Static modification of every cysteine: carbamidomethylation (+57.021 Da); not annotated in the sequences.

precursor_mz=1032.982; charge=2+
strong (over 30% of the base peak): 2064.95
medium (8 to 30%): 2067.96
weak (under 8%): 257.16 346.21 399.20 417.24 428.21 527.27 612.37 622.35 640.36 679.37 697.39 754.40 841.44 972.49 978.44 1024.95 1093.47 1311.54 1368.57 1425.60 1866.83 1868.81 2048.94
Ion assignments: 257.16 (y2-H2O), 346.21 (y3), 417.24 (y4), 527.27 (b5), 612.37 (a6), 622.35 (b6-H2O), 640.36 (b6), 679.37 (b7-H2O), 697.39 (b7), 754.40 (b8), 841.44 (b9), 972.49 (b10), 978.44 (y11), 1093.47 (y12), 1311.54 (y14), 1368.57 (y15), 1425.60 (y16), 1866.83 (y20), 2064.95 (precursor)
Interpretation: VVVNDLGGSMDGSGGSSEAAQK (90%)
PTMs: none; Monoisotopic mass: 2063.9430 Da; Intensity explained: 84%; Bond coverage: 10 of 21; Taxon: Caulobacter vibrioides; Measured neutral mass: 2063.949 Da; Order not fixed by the main ion series: V3-D5, G12-E18, A20-K22

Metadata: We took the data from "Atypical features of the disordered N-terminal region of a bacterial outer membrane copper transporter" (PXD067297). The sample was sourced from Caulobacter vibrioides NA1000. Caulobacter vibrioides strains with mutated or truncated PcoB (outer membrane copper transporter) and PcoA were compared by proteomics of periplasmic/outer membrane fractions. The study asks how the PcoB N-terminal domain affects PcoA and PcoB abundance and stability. Experimental condition: strain: NA1000; medium: PYE. The proteins underwent trypsin digestion. Acquisition instrument: timsTOF Pro.